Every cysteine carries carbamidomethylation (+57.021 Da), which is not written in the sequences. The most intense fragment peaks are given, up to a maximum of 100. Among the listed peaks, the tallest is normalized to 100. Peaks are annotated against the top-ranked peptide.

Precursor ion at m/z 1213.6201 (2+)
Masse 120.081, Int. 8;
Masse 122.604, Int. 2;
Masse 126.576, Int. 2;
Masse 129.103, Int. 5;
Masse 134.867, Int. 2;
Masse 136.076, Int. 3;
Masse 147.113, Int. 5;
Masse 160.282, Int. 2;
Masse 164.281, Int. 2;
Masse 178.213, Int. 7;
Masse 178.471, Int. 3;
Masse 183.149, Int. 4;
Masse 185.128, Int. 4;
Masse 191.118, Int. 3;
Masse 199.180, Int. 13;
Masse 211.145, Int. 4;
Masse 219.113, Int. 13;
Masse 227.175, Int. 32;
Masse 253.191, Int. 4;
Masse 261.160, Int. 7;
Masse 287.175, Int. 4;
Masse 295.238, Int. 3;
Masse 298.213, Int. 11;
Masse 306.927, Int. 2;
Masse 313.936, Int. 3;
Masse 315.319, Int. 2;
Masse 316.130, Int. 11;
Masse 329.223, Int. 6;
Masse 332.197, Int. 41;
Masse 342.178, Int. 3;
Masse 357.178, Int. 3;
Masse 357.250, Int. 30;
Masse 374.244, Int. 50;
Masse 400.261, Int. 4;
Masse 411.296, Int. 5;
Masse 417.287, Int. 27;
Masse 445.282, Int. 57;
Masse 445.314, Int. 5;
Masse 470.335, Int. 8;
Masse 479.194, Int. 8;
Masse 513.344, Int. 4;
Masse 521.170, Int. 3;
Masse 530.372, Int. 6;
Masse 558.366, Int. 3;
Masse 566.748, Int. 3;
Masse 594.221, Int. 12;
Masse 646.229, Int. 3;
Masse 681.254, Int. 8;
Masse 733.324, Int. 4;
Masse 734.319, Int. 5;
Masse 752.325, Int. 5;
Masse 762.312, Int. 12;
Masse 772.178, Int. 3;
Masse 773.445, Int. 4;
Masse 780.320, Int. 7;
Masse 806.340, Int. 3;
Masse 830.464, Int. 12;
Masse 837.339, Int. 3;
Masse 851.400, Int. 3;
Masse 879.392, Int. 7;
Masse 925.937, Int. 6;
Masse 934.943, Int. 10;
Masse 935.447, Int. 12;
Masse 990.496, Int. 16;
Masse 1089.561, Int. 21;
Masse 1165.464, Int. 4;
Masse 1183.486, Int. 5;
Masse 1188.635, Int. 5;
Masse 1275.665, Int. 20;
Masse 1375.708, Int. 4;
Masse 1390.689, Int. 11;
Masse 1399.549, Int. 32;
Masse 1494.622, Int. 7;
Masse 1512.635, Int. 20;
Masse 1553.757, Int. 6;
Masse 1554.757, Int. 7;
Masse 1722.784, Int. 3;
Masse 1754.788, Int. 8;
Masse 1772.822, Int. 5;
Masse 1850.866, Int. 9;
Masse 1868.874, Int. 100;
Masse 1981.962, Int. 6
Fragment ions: none made
Candidate: no reliable match
Precursor neutral mass: 2425.226 Da

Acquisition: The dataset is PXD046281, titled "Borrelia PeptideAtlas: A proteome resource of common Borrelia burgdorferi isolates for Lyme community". The sample originates from Borreliella burgdorferi. Recorded for this sample: run type: fraction series; strain: B31-5A4; extract: total proteome, high pH reversed-phase fractionation; fraction: fraction 12.